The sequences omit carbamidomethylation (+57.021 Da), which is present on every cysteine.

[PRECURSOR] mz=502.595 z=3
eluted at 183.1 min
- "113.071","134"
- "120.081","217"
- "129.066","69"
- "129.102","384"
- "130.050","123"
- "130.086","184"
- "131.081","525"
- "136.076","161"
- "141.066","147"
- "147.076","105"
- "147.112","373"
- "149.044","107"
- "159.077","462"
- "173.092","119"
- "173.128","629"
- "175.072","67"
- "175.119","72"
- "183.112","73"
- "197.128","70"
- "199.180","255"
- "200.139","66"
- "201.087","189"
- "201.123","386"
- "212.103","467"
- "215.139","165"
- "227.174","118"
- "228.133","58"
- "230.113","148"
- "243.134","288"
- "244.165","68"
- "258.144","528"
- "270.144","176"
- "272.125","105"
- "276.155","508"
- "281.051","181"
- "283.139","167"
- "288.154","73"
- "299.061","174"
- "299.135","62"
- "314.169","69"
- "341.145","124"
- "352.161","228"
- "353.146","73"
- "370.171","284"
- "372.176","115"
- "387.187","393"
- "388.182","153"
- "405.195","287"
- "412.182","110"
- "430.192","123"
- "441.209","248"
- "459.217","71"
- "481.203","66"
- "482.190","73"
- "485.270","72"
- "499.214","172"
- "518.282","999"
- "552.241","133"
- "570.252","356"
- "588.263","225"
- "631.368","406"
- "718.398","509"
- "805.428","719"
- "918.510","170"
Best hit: ASAGTAEISSIIEEK
Est. probability: 0.99
Monoisotopic mass: 1504.7621 Da
Share of listed intensity explained: 80%
Cleavages seen: 12 of 14
Order not shown by the fragments: A1-S2, G4-T5
Peak labels:
- "113.071","134" none
- "120.081","217" none
- "129.066","69" internal AG
- "129.102","384" y1-H2O
- "130.050","123" none
- "130.086","184" y1-NH3
- "131.081","525" a2
- "136.076","161" none
- "141.066","147" b2-H2O
- "147.076","105" internal SS-CO
- "147.112","373" y1
- "149.044","107" none
- "159.077","462" b2
- "173.092","119" internal TA
- "173.128","629" internal IS-CO
- "175.072","67" internal SS
- "175.119","72" none
- "183.112","73" internal IS-H2O
- "197.128","70" none
- "199.180","255" internal II-CO
- "200.139","66" none
- "201.087","189" internal AE
- "201.123","386" internal IS
- "212.103","467" b3-H2O
- "215.139","165" internal EI-CO
- "227.174","118" internal II
- "228.133","58" none
- "230.113","148" b3
- "243.134","288" internal EI
- "244.165","68" none
- "258.144","528" y2-H2O
- "270.144","176" internal ISS-H2O
- "272.125","105" none
- "276.155","508" y2
- "281.051","181" none
- "283.139","167" none
- "288.154","73" internal ISS
- "299.061","174" none
- "299.135","62" none
- "314.169","69" internal AEI
- "341.145","124" none
- "352.161","228" none
- "353.146","73" none
- "370.171","284" b5-H2O
- "372.176","115" internal IEE
- "387.187","393" y3-H2O
- "388.182","153" b5
- "405.195","287" y3
- "412.182","110" none
- "430.192","123" none
- "441.209","248" b6-H2O
- "459.217","71" b6
- "481.203","66" none
- "482.190","73" none
- "485.270","72" none
- "499.214","172" none
- "518.282","999" y4
- "552.241","133" none
- "570.252","356" b7-H2O
- "588.263","225" b7
- "631.368","406" y5
- "718.398","509" y6
- "805.428","719" y7
- "918.510","170" y8

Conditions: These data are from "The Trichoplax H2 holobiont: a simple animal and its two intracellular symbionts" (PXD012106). The origin of the sample is Trichoplax sp. H2. Conditions of this sample: material: whole animals. Peptides were produced with trypsin as the protease. Instrument: Q Exactive (fragmentation by HCD).